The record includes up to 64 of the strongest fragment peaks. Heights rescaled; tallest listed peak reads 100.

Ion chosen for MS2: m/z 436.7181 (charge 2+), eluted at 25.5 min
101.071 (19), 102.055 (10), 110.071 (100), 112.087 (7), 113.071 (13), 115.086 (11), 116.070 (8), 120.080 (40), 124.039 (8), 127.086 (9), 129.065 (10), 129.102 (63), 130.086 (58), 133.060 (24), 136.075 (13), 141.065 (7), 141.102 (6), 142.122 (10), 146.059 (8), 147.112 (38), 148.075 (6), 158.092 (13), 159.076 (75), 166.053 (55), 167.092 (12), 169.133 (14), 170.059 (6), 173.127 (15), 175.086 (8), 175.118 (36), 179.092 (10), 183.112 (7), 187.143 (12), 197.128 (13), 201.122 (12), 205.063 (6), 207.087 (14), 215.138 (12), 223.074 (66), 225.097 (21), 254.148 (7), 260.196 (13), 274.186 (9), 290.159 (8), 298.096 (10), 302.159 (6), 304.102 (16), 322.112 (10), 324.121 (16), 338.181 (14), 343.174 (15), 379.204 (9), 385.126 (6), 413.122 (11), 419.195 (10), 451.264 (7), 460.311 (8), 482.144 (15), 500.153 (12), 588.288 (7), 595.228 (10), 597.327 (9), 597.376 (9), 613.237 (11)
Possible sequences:
1) DC(cam)HSLLK [0.99]
Mods: carbamidomethylation on C2; Cleavages seen: 6 of 6; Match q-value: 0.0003; Order not fixed by the main ion series: none
Ion assignments: {"H immonium": 110.071, "y1-H2O": 129.102, "y1-NH3": 130.086, "y1": 147.112, "y2": 260.196, "int(HSL)": 338.181, "y6++": 379.204, "a3": 385.126, "b3": 413.122, "int(HSLL)": 451.264, "y4": 460.311, "b4-H2O": 482.144, "b4": 500.153, "b5-H2O": 595.228, "y5": 597.376, "b5": 613.237}

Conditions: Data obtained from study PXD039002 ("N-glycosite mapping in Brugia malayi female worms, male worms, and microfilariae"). Sample origin: Brugia malayi. Sample details: material: microfilariae; time: microfilariae; treatment: PNGase F deglycosylation in 18O water; extract: total tryptic peptides (no enrichment). The protease here was trypsin. The instrument in this experiment was Q Exactive; ions were fragmented by HCD.